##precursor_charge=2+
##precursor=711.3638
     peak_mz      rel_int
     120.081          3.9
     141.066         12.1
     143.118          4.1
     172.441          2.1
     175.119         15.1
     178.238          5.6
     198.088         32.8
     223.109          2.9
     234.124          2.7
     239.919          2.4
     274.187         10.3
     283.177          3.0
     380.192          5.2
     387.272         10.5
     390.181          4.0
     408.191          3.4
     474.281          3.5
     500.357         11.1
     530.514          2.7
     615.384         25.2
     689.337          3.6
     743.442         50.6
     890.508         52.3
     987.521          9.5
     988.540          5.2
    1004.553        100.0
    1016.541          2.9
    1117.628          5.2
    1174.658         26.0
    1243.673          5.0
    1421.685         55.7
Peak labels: y1 +R = 175.119, y2 +V = 274.187, y3 +L = 387.272, y10 = 1004.553, y11 +L = 1117.628, y12 +G = 1174.658, y10-NH3 = 987.521, imm F = 120.081
Suggested sequence: SC(+57.02)GLPSGFTGALVR
ID confidence: 0.90
PTMs: carbamidomethylation on C2
Theoretical neutral mass: 1420.7133 Da
Error: -0.2 ppm
Explained intensity: 38%
Backbone bonds with an ion: 6 of 13
Neutral mass: 1420.713 Da

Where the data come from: The study's record names Spodoptera frugiperda and Trichoplusia ni. Sample details: strain: High Five; material: cells; extract: tryptic peptides, high pH reversed-phase prefractionated; method: MaxQuant Andromeda peak list, HCD FTMS. Proteins were digested with trypsin. Fragment m/z values are singly charged equivalents where a charge could be assigned, and as recorded otherwise.